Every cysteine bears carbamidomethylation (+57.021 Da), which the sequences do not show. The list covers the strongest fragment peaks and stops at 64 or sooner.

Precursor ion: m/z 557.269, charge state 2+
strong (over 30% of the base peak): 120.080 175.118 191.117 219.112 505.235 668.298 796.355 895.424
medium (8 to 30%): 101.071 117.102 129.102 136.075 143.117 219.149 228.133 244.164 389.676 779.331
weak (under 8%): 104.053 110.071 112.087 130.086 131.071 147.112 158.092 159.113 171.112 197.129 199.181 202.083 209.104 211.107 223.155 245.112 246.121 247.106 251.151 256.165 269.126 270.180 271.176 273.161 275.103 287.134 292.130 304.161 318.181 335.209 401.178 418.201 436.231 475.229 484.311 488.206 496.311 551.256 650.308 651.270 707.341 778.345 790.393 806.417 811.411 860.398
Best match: AFVQYSNER - 0.99
Mods: none; Chemical formula: C49H72N14O16; Calculated monoisotopic mass: 1112.5251 Da; Bonds covered: 7 of 8; Species: Homo sapiens; Precursor neutral mass: 1112.523 Da; Residues the ladder does not order: A1-F2
Matched peaks: 175.118 = y1, 304.161 = y2, 418.201 = y3, 505.235 = y4, 668.298 = y5, 796.355 = y6, 895.424 = y7, 219.112 = b2, 318.181 = b3, 158.092 = y1-NH3, 287.134 = y2-NH3, 401.178 = y3-NH3, 488.206 = y4-NH3, 651.270 = y5-NH3, 778.345 = y6-H2O, 779.331 = y6-NH3, 389.676 = y6-H2O^2, 191.117 = a2, 202.083 = internal SN, 228.133 = internal VQ, 292.130 = internal QY, 101.071 = imm(Q), 112.087 = imm(R-NH3), 120.080 = imm(F), 136.075 = imm(Y)

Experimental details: Organism: Homo sapiens. Acquired with HCD fragmentation.